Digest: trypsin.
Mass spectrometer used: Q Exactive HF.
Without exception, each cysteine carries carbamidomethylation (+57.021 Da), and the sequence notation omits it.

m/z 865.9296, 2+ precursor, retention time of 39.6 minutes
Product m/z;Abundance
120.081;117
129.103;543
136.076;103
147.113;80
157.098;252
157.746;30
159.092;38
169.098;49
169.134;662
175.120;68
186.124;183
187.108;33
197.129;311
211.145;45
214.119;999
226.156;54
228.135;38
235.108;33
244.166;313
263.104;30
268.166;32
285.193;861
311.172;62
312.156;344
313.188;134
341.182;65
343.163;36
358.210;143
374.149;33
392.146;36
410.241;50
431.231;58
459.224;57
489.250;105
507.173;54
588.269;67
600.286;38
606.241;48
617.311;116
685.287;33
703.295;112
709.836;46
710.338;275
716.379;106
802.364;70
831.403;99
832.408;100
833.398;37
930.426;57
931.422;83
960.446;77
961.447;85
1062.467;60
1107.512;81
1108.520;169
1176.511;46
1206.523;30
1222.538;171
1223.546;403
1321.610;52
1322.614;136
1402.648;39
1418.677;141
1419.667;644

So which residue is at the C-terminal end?
It is lysine (K).

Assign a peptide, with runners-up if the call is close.
VGGVPVDFEDVQMNPK
Estimated probability: 99%
Alternative assignments: none

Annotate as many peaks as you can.
y_1 = 147.113, y_2 = 244.166, y_3 = 358.210, y_4 = 489.250, y_5 = 617.311, y_6 = 716.379, y_7 = 831.403, y_8 = 960.446, y_9 = 1107.512, y_10 = 1222.538, y_11 = 1321.610, y_12 = 1418.677, y_12(2+) = 709.836, b_2 = 157.098, b_3 = 214.119, b_4 = 313.188, b_5 = 410.241, y_2-H2O = 226.156, y_3-NH3 = 341.182, y_5-NH3 = 600.286, a_2 = 129.103, a_3 = 186.124, a_4 = 285.193, internal-VP-CO = 169.134, internal-VP = 197.129, internal-VQ = 228.135, internal-DF-CO = 235.108, internal-DF = 263.104, internal-GGVP = 311.172, internal-PVD = 312.156, internal-DVQ = 343.163, internal-QMN = 374.149, internal-DFE = 392.146, internal-PVDF = 459.224, internal-DFED = 507.173, internal-PVDFE = 588.269, internal-PVDFED = 703.295, imm F = 120.081, y_7 isotope = 832.408, y_8 isotope = 961.447